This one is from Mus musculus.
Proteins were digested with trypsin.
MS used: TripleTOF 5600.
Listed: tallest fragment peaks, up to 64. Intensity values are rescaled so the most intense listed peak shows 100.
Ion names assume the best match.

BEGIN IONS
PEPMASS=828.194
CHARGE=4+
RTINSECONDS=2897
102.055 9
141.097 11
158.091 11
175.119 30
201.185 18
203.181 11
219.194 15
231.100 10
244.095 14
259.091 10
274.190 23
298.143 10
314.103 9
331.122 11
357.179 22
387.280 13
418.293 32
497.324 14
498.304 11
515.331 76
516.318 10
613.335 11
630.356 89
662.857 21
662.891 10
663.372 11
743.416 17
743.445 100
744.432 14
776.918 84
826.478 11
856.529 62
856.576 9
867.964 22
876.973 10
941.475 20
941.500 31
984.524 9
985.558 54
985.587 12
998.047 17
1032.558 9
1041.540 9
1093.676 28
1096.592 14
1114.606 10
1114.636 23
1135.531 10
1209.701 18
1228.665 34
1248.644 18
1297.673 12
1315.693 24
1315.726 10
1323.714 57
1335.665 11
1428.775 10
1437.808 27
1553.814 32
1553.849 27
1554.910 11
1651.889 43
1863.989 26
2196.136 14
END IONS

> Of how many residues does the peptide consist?
Peptide length = 23 residues.

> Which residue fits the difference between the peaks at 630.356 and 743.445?
The gap equals 113.089 and corresponds to leucine or isoleucine (L/I), which has a residue mass of 113.084.

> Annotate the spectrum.
ion	m/z
y1 +R	175.119
y2 +V	274.190
y4 +QL	515.331
y5 +D	630.356
y6 +L	743.445
y7 +L	856.529
y8 +E	985.558
y9 +E	1114.606
y10 +N	1228.665
y11 +S	1315.693
y12 +L	1428.775
b1 +(itraq8)-L	418.293
b5	1209.701
b6^2+ +D	662.857
b7 +L	1437.808
b8^2+ +D	776.918
b9 +V	1651.889
b10^2+ +T	876.973
b11^2+ +E	941.500
b12^2+ +L	998.047
b13^2+ +S	1041.540
b14 +N	2196.136
y1-NH3	158.091
y4-NH3	498.304
y5-NH3	613.335
y9-H2O	1096.592
y11-H2O	1297.673
y17-H2O^2+	984.524
b10-H2O^2+	867.964
b11-H2O	1863.989
b13-H2O^2+	1032.558
internal TE	231.100
internal NE	244.095
internal EE	259.091
internal LDQ	357.179
Imm-E	102.055

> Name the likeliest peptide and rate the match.
(itraq8)-LEDK(itraq8)DDLDVTELSNEELLDQLVR (0.99)

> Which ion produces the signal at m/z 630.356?
It is y5 at m/z 630.356: the last 5 residues (DQLVR), charge 1+.